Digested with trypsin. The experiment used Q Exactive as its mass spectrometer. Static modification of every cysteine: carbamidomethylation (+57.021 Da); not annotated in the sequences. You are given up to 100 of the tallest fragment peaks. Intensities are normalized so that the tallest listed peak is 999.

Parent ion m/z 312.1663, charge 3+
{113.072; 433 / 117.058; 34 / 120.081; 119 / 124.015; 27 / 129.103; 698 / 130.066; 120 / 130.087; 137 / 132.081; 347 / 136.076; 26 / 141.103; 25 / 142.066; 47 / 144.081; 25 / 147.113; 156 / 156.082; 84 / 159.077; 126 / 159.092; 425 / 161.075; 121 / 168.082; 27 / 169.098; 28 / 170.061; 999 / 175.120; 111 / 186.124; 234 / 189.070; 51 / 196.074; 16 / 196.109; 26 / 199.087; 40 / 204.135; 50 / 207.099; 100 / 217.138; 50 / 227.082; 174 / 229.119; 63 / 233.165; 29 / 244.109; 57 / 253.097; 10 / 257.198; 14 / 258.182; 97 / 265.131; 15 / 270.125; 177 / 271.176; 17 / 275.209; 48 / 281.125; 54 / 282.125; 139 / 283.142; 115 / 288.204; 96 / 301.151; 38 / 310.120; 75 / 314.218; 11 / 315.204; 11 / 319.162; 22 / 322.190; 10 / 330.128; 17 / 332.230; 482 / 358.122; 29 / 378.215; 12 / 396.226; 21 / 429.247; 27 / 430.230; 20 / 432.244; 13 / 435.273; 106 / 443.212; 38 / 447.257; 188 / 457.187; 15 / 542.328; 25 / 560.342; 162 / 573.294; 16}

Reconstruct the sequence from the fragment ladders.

Since the precursor at m/z 312.1663 has charge 3+, its neutral mass is 933.477 Da.

With water plus a proton (19.018) as the starting point, the y ladder from the C-terminus reads:
y1 147.113: +128.095 = K
y2 275.209: +128.096 = K
y3 332.230: +57.021 = G
y4 447.257: +115.027 = D
y5 560.342: +113.085 = L/I
Gap between the last y ion and the whole peptide (MH+): 374.14 = a stretch of undetermined residues

What the steps support is (374.14 Da)LDGKK; they leave the rest open. Read L as L or I.

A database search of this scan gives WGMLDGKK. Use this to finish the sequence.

- WGM: calculated 374.141, observed 374.14
Its calculated mass is 933.474 Da, and the precursor gives 933.477.

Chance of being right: 0.99
Peak labels: 129.103 [y1-H2O] | 130.087 [y1-NH3] | 147.113 [y1] | 159.092 [immonium W] | 244.109 [b2] | 257.198 [y2-H2O] | 258.182 [y2-NH3] | 275.209 [y2] | 301.151 [DGK internal] | 314.218 [y3-H2O] | 315.204 [y3-NH3] | 332.230 [y3] | 429.247 [y4-H2O] | 430.230 [y4-NH3] | 447.257 [y4] | 542.328 [y5-H2O] | 560.342 [y5]